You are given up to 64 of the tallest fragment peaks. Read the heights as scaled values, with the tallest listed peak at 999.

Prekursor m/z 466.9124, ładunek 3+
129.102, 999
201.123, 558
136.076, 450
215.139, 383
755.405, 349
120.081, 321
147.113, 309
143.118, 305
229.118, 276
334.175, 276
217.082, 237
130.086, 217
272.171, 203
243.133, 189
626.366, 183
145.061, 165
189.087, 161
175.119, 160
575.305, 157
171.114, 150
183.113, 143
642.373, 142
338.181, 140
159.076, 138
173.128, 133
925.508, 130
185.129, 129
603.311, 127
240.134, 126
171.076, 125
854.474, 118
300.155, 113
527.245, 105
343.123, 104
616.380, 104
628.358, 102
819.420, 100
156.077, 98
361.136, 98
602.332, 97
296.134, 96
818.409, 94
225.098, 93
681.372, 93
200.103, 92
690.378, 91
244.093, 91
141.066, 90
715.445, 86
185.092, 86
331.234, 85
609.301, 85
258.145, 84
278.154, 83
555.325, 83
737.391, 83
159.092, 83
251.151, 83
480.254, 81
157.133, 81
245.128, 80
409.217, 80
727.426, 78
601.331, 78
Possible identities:
1. SGTDIAVEASHLAK	0.99
Elemental formula: C59H99N17O22 | Precursor mass error: +0.2 ppm | Share of listed intensity explained: 38% | Protein match: Flavin-containing monooxygenase 1 (Fmo1, P50285) | Neutral mass: 1397.715 Da | Cleavage: one end was not made by the enzyme | Order not shown by the fragments: S1-G2, T3-D4, S10-H11, L12-A13
Peak assignments:
y1 147.113
y3 331.234
y5 555.325
y6 626.366
y7 755.405
y8 854.474
y9 925.508
b2 145.061
b4 361.136
y1-H2O 129.102
y1-NH3 130.086
y2-NH3 201.123
y7-H2O 737.391
b4-H2O 343.123
b6-H2O 527.245
int ASH 296.134
int DIA 300.155
int SHL 338.181
int ASHL 409.217

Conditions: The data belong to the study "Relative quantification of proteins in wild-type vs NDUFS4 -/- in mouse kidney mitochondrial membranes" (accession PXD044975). Biological source: Mus musculus. The sample: material: kidney mitochondrial membranes; genotype: Ndufs4 knockout (-/-); health: Leigh syndrome model; time: age 4-5 weeks. Cleaved with trypsin. Data were collected with HCD fragmentation on Q Exactive HF.